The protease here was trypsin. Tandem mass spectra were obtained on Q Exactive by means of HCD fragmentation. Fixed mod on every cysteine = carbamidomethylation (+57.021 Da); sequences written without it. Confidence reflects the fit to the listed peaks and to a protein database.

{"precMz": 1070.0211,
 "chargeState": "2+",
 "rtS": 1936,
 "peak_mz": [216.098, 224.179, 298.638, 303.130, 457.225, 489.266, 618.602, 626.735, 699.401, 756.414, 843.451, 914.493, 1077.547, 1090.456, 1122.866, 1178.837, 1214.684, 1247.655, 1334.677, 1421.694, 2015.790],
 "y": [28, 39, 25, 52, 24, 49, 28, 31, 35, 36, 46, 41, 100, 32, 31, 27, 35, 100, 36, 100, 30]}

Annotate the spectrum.
216.098 b2+ | 303.130 b3+ | 489.266 y4+ | 699.401 y6+ | 756.414 y7+ | 843.451 y8+ | 914.493 y9+ | 1077.547 y10+ | 1247.655 y12+ | 1334.677 y13+ | 1421.694 y14+

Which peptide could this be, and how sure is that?
SQSWTQSSGIYASGPIVQDK
Conf.: 0.99
Alternatives: none

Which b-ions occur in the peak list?
b2 and b3.